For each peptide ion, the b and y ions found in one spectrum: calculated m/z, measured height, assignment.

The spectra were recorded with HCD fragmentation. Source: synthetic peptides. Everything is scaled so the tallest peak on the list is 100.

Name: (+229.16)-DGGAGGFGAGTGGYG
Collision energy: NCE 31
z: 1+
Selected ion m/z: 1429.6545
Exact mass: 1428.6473
# Ion m/z | norm. int. | label
345.20 | 100 | b1+
848.41 | 85 | b8+
919.45 | 85 | b9+
791.39 | 83 | b7+
644.32 | 73 | b6+
530.28 | 60 | b4+
587.30 | 46 | b5+
976.47 | 46 | b10+
1077.52 | 33 | b11+
459.24 | 32 | b3+
1191.56 | 31 | b13+
1134.54 | 27 | b12+
1354.62 | 20 | b14+
402.22 | 16 | b2+
639.27 | 8 | y8+
511.21 | 7 | y6+
1085.46 | 7 | y14+
786.34 | 5 | y9+
582.25 | 4 | y7+
900.38 | 4 | y11+
239.10 | 3 | y2+
454.19 | 3 | y5+
353.15 | 2 | y4+
843.36 | 2 | y10+
971.42 | 2 | y12+
296.12 | 1 | y3+
1028.44 | 1 | y13+
$$$$

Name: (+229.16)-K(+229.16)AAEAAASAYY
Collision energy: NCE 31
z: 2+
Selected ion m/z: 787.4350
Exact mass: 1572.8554
# Ion m/z | norm. int. | label
579.85 | 100 | b8++
536.33 | 63 | b7++
615.37 | 59 | b9++
500.81 | 43 | b6++
465.29 | 19 | b5++
696.90 | 17 | b10++
345.14 | 16 | y2+
1000.62 | 12 | b6+
1071.66 | 11 | b7+
1158.69 | 11 | b8+
1229.73 | 10 | b9+
929.58 | 9 | b5+
858.54 | 8 | b4+
587.43 | 5 | b1+
182.08 | 4 | y1+
658.47 | 3 | b2+
729.50 | 3 | b3+
$$$$

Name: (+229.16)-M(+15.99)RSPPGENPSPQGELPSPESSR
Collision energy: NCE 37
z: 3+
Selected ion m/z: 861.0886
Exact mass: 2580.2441
# Ion m/z | norm. int. | label
759.36 | 100 | y7+
1283.62 | 73 | y12+
1058.51 | 39 | y10+
872.45 | 32 | y8+
649.82 | 21 | b10++
557.78 | 20 | b8++
575.28 | 19 | y5+
642.31 | 18 | y12++
855.41 | 17 | b14++
349.18 | 14 | y3+
1186.57 | 12 | y11+
175.12 | 10 | y1+
1001.49 | 10 | y9+
1114.55 | 10 | b8+
1370.65 | 10 | y13+
1467.71 | 10 | y14+
606.31 | 9 | b9++
662.31 | 9 | y6+
500.76 | 7 | b7++
855.90 | 7 | y16++
981.46 | 7 | y19++
288.14 | 4 | y5++
380.19 | 4 | y7++
501.25 | 4 | y9++
911.95 | 4 | b15++
1000.51 | 4 | b7+
1103.03 | 4 | y21++
1298.64 | 4 | b10+
533.31 | 3 | b2+
620.34 | 3 | b3+
762.38 | 3 | b12++
790.89 | 3 | b13++
1581.75 | 3 | y15+
262.15 | 2 | y2+
267.16 | 2 | b2++
734.36 | 2 | y14++
791.38 | 2 | y15++
310.67 | 1 | b3++
436.24 | 1 | b6++
436.73 | 1 | y8++
685.83 | 1 | y13++
$$$$

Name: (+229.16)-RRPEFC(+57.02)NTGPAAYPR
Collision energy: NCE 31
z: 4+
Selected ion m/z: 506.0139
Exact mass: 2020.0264
# Ion m/z | norm. int. | label
674.36 | 100 | y6+
506.27 | 51 | y4+
577.31 | 40 | y5+
337.68 | 27 | y6++
595.31 | 23 | b7++
449.90 | 21 | b9+++
435.24 | 20 | y3+
272.17 | 11 | y2+
430.89 | 11 | b8+++
731.38 | 11 | y7+
397.21 | 10 | b7+++
758.39 | 7 | b11++
175.12 | 5 | y1+
645.83 | 4 | b8++
482.25 | 3 | b10+++
793.91 | 3 | b12++
359.19 | 2 | b6+++
366.20 | 2 | y7++
384.74 | 2 | b4++
538.29 | 2 | b6++
$$$$

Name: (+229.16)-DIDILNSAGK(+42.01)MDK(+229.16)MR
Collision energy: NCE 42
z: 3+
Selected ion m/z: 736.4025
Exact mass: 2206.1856
# Ion m/z | norm. int. | label
573.31 | 100 | b3+
686.39 | 46 | b4+
345.20 | 37 | b1+
332.21 | 27 | y3++
175.12 | 22 | y1+
799.48 | 21 | b5+
663.42 | 16 | y3+
458.28 | 12 | b2+
761.41 | 8 | y11++
1136.61 | 8 | y7+
604.33 | 7 | y8++
913.52 | 7 | b6+
817.95 | 6 | y12++
909.48 | 6 | y5+
1408.72 | 6 | y10+
647.84 | 5 | y9++
778.44 | 5 | y4+
1294.68 | 5 | y9+
568.81 | 4 | y7++
1000.55 | 4 | b7+
1207.65 | 4 | y8+
306.16 | 3 | y2+
455.25 | 3 | y5++
704.87 | 3 | y10++
1128.61 | 3 | b9+
875.46 | 2 | y13++
1544.78 | 2 | b12+
$$$$

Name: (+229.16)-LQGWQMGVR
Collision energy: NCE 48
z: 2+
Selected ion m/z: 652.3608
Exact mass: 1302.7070
# Ion m/z | norm. int. | label
175.12 | 100 | y1+
343.25 | 61 | b1+
528.33 | 58 | b3+
471.31 | 46 | b2+
714.41 | 19 | b4+
331.21 | 15 | y3+
842.47 | 14 | b5+
462.25 | 12 | y4+
274.19 | 7 | y2+
833.41 | 6 | y7+
590.31 | 5 | y5+
961.47 | 5 | y8+
776.39 | 3 | y6+
973.51 | 2 | b6+
1129.60 | 2 | b8+
1030.53 | 1 | b7+
$$$$

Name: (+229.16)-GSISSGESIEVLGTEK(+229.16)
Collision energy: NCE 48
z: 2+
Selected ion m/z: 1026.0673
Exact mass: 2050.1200
# Ion m/z | norm. int. | label
374.22 | 100 | b2+
487.31 | 43 | b3+
287.19 | 42 | b1+
847.44 | 40 | b7+
376.28 | 35 | y1+
934.47 | 33 | b8+
574.34 | 29 | b4+
718.39 | 19 | b6+
661.37 | 18 | b5+
1176.59 | 16 | b10+
663.39 | 15 | y4+
505.32 | 12 | y2+
1047.55 | 10 | b9+
776.47 | 9 | y5+
875.54 | 6 | y6+
606.37 | 5 | y3+
$$$$

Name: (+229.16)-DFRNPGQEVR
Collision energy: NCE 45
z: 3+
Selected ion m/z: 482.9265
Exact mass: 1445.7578
# Ion m/z | norm. int. | label
175.12 | 100 | y1+
345.20 | 83 | b1+
685.36 | 53 | y6+
588.31 | 41 | y5+
274.19 | 40 | y2+
324.69 | 24 | b3++
492.27 | 24 | b2+
381.71 | 23 | b4++
551.79 | 18 | y9++
458.75 | 17 | b6++
522.77 | 17 | b7++
531.29 | 15 | y4+
799.41 | 15 | y7+
403.23 | 11 | y3+
343.19 | 6 | y6++
587.30 | 5 | b8++
648.37 | 5 | b3+
430.23 | 3 | b5++
478.26 | 2 | y8++
$$$$

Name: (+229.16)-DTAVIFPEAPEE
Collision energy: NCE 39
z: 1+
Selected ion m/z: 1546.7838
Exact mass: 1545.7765
# Ion m/z | norm. int. | label
616.35 | 100 | b4+
517.28 | 89 | b3+
729.43 | 36 | b5+
446.24 | 26 | b2+
345.20 | 17 | b1+
374.16 | 12 | y3+
876.50 | 8 | b6+
445.19 | 4 | y4+
277.10 | 1 | y2+
1102.60 | 1 | b8+
$$$$

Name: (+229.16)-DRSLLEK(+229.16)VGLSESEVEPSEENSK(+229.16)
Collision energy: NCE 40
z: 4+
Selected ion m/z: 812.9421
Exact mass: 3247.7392
# Ion m/z | norm. int. | label
463.31 | 100 | y2+
577.35 | 85 | y3+
376.28 | 77 | y1+
1001.56 | 64 | b14++
706.39 | 55 | y4+
668.05 | 51 | b14+++
1019.52 | 49 | y7+
596.02 | 40 | b12+++
922.47 | 39 | y6+
893.53 | 36 | b12++
625.03 | 32 | b13+++
728.95 | 30 | b9++
835.44 | 28 | y5+
937.04 | 27 | b13++
650.90 | 25 | b7++
345.20 | 21 | b1+
943.54 | 21 | b6+
700.44 | 20 | b8++
785.49 | 20 | b10++
510.26 | 17 | y7++
553.01 | 16 | b11+++
524.00 | 15 | b10+++
829.01 | 15 | b11++
486.30 | 13 | b9+++
701.41 | 12 | b4+
501.30 | 10 | b2+
1051.10 | 10 | b15++
1115.62 | 10 | b16++
701.07 | 9 | b15+++
472.27 | 6 | b6++
744.08 | 6 | b16+++
251.15 | 5 | b2++
588.33 | 5 | b3+
814.50 | 5 | b5+
434.27 | 4 | b7+++
467.29 | 4 | b8+++
407.75 | 3 | b5++
1148.56 | 3 | y8+
294.67 | 2 | b3++
$$$$